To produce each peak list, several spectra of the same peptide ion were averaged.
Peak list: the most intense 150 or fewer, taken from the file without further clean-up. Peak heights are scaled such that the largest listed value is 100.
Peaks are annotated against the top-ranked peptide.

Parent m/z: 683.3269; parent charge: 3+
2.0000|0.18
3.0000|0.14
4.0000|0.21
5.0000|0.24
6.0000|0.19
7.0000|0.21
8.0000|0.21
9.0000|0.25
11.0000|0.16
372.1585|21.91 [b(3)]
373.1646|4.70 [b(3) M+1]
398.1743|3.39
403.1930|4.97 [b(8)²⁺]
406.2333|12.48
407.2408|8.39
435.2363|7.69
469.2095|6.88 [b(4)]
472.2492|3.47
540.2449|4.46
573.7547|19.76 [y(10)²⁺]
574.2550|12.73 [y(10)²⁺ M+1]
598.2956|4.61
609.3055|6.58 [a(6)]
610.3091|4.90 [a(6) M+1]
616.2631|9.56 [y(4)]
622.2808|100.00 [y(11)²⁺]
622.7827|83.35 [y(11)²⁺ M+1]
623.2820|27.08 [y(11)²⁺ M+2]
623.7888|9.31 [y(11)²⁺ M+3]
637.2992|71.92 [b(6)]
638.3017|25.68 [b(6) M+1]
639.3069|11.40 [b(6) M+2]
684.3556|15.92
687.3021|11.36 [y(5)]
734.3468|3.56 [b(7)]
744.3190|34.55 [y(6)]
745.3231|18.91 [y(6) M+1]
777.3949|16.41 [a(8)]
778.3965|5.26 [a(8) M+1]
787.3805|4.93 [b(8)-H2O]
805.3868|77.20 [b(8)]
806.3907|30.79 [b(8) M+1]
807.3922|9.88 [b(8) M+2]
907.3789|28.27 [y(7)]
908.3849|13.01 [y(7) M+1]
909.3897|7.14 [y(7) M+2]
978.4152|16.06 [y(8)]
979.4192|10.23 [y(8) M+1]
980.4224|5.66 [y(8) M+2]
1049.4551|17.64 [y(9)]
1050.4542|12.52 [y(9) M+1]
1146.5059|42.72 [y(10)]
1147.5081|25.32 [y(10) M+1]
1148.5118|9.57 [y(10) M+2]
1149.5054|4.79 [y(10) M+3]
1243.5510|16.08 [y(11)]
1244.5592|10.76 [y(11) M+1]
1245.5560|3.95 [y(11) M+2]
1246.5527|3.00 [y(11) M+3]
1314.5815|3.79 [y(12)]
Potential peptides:
#1 HAYPPAPAPPAAYGAYYDR (firm, 99%)
Modified residues: none | Share of listed intensity explained: 93% | Backbone bonds with an ion: 12 of 18

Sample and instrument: The biological material was derived from Zea mays. Fragment ions were generated by CID.